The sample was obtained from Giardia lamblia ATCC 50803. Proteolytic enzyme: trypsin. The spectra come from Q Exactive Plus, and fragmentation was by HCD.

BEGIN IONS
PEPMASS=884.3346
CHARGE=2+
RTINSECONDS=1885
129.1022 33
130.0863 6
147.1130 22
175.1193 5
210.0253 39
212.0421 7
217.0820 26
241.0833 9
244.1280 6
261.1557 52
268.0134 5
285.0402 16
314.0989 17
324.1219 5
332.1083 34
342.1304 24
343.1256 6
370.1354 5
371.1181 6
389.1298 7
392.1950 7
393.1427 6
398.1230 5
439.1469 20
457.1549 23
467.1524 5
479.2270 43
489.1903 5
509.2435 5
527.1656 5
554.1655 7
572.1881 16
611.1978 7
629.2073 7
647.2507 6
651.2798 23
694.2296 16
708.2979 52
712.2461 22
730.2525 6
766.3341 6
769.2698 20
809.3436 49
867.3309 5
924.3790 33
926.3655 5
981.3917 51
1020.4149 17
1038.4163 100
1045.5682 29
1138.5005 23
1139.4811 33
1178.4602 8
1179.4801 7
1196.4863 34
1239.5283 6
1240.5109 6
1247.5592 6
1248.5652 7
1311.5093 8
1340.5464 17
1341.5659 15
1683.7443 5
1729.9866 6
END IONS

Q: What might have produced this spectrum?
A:
- (pyro)-QETDDGTGGDTGGDSMNK (prob. 0.99)

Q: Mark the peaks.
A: 1038.4163 [y11], 708.2979 [y7], 261.1557 [y2], 981.3917 [y10], 809.3436 [y8], 479.2270 [y4], 332.1083 [int TDD], 1196.4863 [y13], 924.3790 [y9], 129.1022 [y1-H2O], 1139.4811 [y12], 217.0820 [int TD], 342.1304 [b3], 457.1549 [b4], 651.2798 [y6], 147.1130 [y1], 712.2461 [b7-H2O], 439.1469 [b4-H2O], 769.2698 [b8-H2O], 1020.4149 [y11-H2O], 314.0989 [int TDD-H2O], 572.1881 [b5], 241.0833 [b2], 1311.5093 [y14], 1178.4602 [y13-H2O], 389.1298 [int TDDG], 629.2073 [b6], 392.1950 [y3], 611.1978 [b6-H2O], 1179.4801 [y13-NH3], 554.1655 [b5-H2O], 244.1280 [y2-NH3], 730.2525 [b7], 647.2507 [y14-H2O^2], 130.0863 [y1-NH3], 324.1219 [b3-H2O]

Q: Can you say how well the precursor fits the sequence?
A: m/z calculated: 884.3341. Resulting error: +0.5 ppm.

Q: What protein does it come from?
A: VSP (GL50803_00137707, A8BBH5, Giardia intestinalis), residues 540 to 557; it is shared, with other genes numbering 1.

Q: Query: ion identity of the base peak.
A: The peak at m/z 1038.4163 is the ion y11, which here means the last 11 residues (GGDTGGDSMNK), charge 1+.

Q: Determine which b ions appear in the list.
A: b2, b3, b4, b5, b6 and b7.